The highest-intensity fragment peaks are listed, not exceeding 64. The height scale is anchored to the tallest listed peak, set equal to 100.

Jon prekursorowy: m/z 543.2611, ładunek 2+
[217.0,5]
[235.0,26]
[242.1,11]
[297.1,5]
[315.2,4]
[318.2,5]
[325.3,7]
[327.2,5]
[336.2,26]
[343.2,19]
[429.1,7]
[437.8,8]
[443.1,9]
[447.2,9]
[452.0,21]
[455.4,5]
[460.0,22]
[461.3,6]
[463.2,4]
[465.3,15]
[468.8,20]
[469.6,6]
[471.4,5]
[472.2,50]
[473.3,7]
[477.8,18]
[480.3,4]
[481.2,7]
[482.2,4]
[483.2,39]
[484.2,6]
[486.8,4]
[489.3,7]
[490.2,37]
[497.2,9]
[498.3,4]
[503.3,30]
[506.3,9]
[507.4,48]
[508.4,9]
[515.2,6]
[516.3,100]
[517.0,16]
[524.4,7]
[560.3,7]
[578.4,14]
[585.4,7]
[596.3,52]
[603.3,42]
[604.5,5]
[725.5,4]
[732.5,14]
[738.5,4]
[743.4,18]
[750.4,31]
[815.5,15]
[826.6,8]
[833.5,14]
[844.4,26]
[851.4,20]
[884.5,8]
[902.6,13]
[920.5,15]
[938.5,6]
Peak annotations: [(217.0, "y2-H2O"), (235.0, "y2"), (242.1, "b2"), (315.2, "a3"), (325.3, "b3-H2O"), (336.2, "y3"), (343.2, "b3"), (465.3, "y4-H2O"), (472.2, "b4-H2O"), (483.2, "y4"), (484.2, "y4 iso1"), (490.2, "b4"), (578.4, "y5-H2O"), (585.4, "b5-H2O"), (596.3, "y5"), (603.3, "b5"), (604.5, "b5 iso1"), (732.5, "b6-H2O"), (743.4, "y6"), (750.4, "b6"), (833.5, "b7-H2O"), (844.4, "y7"), (851.4, "b7"), (920.5, "b8-H2O"), (938.5, "b8")]
Peptide call: [Acetyl]-AQTFLFTSE (almost certain)
PTMs: acetylation on the N-terminus
Formula: C50H72N10O17
Monoisotopic mass: 1084.5077 Da
Bonds covered: 7 of 8
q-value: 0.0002
Observed mass: 1084.508 Da

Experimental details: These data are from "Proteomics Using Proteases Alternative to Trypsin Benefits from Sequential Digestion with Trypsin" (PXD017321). The material is from Schizosaccharomyces pombe OY26. Recorded for this sample: strain: oy26; material: whole cell lysate; extract: in-gel digest with GluC. The proteins underwent Glu-C digestion. MS/MS on LTQ Orbitrap Elite, fragmentation by CID. Fragment tolerance: 0.5 m/z.